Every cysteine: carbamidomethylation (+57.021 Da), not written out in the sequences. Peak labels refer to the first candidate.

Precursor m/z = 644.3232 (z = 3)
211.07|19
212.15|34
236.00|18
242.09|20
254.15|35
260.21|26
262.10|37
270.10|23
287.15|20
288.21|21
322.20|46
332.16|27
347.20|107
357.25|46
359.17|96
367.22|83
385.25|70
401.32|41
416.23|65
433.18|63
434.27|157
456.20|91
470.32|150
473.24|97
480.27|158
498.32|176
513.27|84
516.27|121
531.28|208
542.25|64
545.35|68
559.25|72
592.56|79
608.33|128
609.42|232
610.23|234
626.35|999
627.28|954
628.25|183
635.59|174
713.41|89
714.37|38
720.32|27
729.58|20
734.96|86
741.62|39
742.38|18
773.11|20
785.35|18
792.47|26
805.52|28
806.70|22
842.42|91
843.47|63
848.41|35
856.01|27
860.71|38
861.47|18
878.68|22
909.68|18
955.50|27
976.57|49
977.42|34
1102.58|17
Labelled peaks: no ion series assigned
Best match: unidentified
Neutral mass: 1929.948 Da

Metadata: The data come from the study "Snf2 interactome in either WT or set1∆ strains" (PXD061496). The sample was sourced from Saccharomyces cerevisiae. Conditions of this sample: material: Snf2-GFP affinity purification; extract: GFP nanobody pull-down, in-gel trypsin digest. The proteins were cleaved with trypsin. The measurements were made on Orbitrap Fusion. Fragment m/z values are accurate only to about 0.5.